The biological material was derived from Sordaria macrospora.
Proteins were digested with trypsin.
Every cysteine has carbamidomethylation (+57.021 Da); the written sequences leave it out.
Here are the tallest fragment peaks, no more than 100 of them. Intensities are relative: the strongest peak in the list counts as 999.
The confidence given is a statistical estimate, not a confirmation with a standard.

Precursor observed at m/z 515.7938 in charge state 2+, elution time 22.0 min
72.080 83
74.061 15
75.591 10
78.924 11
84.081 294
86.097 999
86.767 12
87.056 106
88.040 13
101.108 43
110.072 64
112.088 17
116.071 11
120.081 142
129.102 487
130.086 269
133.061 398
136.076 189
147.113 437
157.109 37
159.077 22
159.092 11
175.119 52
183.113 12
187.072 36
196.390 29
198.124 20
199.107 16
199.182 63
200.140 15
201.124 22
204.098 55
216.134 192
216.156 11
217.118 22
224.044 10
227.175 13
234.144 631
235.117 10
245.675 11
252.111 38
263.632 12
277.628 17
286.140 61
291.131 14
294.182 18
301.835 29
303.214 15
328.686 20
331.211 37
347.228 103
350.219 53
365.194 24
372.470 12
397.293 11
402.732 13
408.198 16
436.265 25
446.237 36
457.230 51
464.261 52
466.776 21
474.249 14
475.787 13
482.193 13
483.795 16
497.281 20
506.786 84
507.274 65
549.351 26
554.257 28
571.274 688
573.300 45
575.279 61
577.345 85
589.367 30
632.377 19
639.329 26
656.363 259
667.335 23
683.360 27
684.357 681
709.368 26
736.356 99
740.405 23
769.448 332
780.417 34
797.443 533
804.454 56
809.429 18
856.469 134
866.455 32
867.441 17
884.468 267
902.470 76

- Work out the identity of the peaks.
  immonium K-NH3 84.081, immonium L/I 86.097, immonium N 87.056, immonium K 101.108, immonium R-NH3 112.088, y1-H2O 129.102, y1-NH3 130.086, y1 147.113, immonium W 159.092, internal LS-H2O 183.113, internal LL-CO 199.182, internal LS 201.124, y2-H2O 216.134, y2-NH3 217.118, internal LL 227.175, y2 234.144, b4-NH3++ 277.628, b4++ 286.140, y3 347.228, b3 457.230, precursor-H2O++ 506.786, precursor-NH3++ 507.274, b4 571.274, a5 656.363, b5-NH3 667.335, b5 684.357, a6 769.448, b6-NH3 780.417, b6 797.443, y7-H2O 856.469, b7-H2O 866.455, b7-NH3 867.441, b7 884.468

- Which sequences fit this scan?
  RWNNLLSK
Confidence: 99%

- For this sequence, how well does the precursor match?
  The theoretical value, m/z 515.7933, yields a relative error of +1.1 ppm.